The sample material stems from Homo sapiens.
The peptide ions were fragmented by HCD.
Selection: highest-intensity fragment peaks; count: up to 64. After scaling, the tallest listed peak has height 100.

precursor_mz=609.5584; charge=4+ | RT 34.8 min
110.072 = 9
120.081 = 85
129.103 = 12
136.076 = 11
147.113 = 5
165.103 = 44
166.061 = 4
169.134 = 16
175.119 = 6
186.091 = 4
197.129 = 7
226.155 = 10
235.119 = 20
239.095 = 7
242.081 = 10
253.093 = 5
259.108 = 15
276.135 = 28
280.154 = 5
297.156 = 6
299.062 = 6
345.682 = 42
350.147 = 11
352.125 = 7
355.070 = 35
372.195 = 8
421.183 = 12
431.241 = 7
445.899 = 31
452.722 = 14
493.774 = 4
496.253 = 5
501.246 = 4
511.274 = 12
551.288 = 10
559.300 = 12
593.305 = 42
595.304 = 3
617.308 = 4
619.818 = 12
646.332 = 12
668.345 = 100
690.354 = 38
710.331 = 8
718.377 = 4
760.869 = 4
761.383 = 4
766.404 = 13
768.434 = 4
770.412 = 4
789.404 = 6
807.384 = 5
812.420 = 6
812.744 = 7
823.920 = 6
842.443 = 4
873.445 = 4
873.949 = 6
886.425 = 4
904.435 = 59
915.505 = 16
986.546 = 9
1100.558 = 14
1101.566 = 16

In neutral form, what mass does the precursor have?
2434.204 Da, calculated as (m/z − 1.00728) × 4.

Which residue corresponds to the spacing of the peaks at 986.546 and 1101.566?
Here the gap is 115.020, a match for aspartate (D) with its residue mass of 115.027.

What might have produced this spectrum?
1) PPHVQMVDPVPHDAPKPPGYTR	0.90

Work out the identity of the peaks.
y1 175.12 | y4 496.25 | y5 593.31 | y5(2+) 297.16 | y6 690.35 | y6(2+) 345.68 | y8 915.51 | y9 986.55 | y9(2+) 493.77 | y10 1101.57 | y10(2+) 551.29 | y11(2+) 619.82 | y12(2+) 668.35 | y12(3+) 445.90 | y14(2+) 766.40 | y14(3+) 511.27 | y15(2+) 823.92 | b4 431.24 | b5 559.30 | b5(2+) 280.15 | b7 789.40 | b8 904.44 | b8(2+) 452.72 | b9(2+) 501.25 | b10 1100.56 | b14(2+) 760.87 | b16(2+) 873.45 | b8-H2O 886.43 | p(3+) 812.42 | internal PV-CO 169.13 | internal PV 197.13 | internal PK 226.16 | internal PH 235.12 | internal HD 253.09 | internal PHD 350.15 | internal PHDA 421.18 | internal PVPHDA 617.31 | internal PHDAPK 646.33 | imm(H) 110.07 | imm(Y) 136.08 | b16(2+)+i 873.95

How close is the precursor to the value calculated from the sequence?
Calculated m/z: 609.5627; error: -7.0 ppm.

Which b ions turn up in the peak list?
b4, b5, b7, b8, b9, b10, b14 and b16.

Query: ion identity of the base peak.
The peak at m/z 668.345 comes from y12(2+), that is, the last 12 residues (PHDAPKPPGYTR), charge 2+.

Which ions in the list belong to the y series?
y1, y4, y5, y6, y8, y9, y10, y11, y12, y14 and y15.